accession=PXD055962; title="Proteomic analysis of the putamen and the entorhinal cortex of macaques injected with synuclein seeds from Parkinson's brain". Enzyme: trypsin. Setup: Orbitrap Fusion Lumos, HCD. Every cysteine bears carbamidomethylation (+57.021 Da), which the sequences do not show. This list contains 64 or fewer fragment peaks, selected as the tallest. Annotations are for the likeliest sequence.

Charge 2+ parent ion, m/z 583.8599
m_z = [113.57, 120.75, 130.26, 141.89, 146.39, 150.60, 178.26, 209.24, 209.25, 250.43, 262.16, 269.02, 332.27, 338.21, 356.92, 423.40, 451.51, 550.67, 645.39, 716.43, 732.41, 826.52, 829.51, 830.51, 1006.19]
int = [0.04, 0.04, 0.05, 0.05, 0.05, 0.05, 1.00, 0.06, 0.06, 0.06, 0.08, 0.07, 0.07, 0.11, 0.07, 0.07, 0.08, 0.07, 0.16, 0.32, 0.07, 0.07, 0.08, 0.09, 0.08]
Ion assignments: y6 645.39; y7 716.43; y8 829.51; b3 338.21
Top candidate: [-17.0265]-QLIIASIGQLK
Posterior probability: 0.90
Formula: C54H95N13O15
Theoretical neutral mass: 1165.7071 Da
Precursor error: -1.6 ppm
Share of listed intensity explained: 23%
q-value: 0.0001
Order taken from the database: Q1-I3, S6-K11